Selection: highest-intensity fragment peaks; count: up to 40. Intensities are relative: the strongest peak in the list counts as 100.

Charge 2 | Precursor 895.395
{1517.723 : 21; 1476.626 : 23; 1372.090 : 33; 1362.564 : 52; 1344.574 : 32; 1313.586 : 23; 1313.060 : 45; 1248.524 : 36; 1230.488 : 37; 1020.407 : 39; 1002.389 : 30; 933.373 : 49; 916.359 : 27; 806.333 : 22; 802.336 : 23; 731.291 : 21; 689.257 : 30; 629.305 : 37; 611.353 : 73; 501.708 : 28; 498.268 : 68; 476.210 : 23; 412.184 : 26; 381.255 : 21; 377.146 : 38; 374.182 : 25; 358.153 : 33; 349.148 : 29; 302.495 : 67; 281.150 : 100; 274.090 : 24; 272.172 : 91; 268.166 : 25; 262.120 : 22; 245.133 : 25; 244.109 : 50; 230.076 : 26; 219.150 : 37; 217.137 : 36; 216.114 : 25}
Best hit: IMNGEADAMSLDGGFVY
Estimated probability: 0.99
Other candidates: none
Molecular formula: C77H116N18O27S2; Monoisotopic mass: 1788.7699 Da; Bond coverage: 8 of 16; Species: Homo sapiens; Neutral mass: 1788.775 Da; Peptide ends: one end was not made by the enzyme; Order not shown by the fragments: I1-M2, N3-D7, L11-D12, V16-Y17
Peak assignments: 281.150: y2 | 245.133: b2 | 731.291: b7 | 802.336: b8 | 933.373: b9 | 1020.407: b10 | 1248.524: b12 | 1362.564: b14 | 916.359: b9-17 | 1002.389: b10-18 | 1344.574: b14-18 | 217.137: a2 | 230.076: internal DGG | 262.120: internal GGF | 377.146: internal DGGF

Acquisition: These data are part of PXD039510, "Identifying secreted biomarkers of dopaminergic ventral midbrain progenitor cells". The material is from Homo sapiens. The sample: method: label-free LC-MS/MS, Q Exactive HF-X. The protein sample was treated with trypsin for digestion. Fragmentation | HCD.